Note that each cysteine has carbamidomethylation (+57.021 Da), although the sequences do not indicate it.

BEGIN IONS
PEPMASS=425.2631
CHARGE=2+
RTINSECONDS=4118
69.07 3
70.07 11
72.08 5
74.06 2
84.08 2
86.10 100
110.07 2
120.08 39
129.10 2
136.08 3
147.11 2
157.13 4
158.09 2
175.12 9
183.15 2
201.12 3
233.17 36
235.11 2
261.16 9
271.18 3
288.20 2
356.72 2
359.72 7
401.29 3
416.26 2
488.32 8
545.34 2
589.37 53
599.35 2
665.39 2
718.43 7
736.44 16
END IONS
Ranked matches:
1. IFTSLLR (prob. 99%)
Modifications: none | Elemental formula: C40H68N10O10 | Mass error: -0.4 ppm | Matched intensity: 87% | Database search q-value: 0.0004
Fragment assignments:
175.12 → y1
288.20 → y2
401.29 → y3
488.32 → y4
589.37 → y5
736.44 → y6
261.16 → b2
158.09 → y1-NH3
271.18 → y2-NH3
718.43 → y6-H2O
359.72 → y6-H2O^2
233.17 → a2
416.26 → precursor-H2O^2
201.12 → SL internal
74.06 → T immonium
86.10 → L/I immonium
120.08 → F immonium

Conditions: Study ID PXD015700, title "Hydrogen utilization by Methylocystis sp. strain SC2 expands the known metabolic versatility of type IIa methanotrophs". The sample under study is from Methylocystis hydrogenophila. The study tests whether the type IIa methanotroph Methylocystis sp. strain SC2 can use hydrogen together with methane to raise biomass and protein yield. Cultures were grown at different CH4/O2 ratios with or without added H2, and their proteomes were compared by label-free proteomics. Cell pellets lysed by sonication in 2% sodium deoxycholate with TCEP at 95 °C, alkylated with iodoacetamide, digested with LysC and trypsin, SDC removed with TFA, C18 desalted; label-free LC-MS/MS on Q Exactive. The sample: strain: SC2; material: cells. The sample was digested using trypsin. The experiment used Q Exactive as its mass spectrometer.